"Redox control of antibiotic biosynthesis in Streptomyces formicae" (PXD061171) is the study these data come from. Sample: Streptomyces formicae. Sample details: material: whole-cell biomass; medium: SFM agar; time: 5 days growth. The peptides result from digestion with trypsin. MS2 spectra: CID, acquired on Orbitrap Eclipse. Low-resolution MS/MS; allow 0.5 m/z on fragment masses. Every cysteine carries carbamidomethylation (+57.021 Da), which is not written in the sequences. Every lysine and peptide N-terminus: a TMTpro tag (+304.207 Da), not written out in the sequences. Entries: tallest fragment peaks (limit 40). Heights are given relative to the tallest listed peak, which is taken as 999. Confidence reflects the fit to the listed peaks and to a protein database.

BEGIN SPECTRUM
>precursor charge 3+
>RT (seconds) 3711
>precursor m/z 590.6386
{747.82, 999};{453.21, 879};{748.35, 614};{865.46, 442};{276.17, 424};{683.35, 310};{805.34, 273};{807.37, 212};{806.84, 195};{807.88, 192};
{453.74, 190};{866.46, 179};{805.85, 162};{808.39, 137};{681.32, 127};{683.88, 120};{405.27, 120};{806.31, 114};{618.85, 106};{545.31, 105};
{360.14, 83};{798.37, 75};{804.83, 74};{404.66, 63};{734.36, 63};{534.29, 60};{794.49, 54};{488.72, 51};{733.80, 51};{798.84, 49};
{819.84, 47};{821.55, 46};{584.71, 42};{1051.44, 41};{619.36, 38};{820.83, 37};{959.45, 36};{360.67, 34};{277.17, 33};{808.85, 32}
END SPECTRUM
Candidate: REEADALFEETR
Probability correct: 99%
Mods: only the fixed ones | Calculated mass: 1768.8916 Da | Explained intensity: 60% | Order taken from the database: R1-E3, A4-D5
Annotation: y2+ at 276.17; b3++ at 360.14; y3+ at 405.27; b5++ at 453.21; b6++ at 488.72; y4+ at 534.29; b7++ at 545.31; p-H2O+++ at 584.71; b8++ at 618.85; y5+ at 681.32; b9++ at 683.35; b10++ at 747.82; y6+ at 794.49; b11++ at 798.37; y7+ at 865.46; y7+ 13C at 866.46; b6-NH3+ at 959.45; y9+ at 1051.44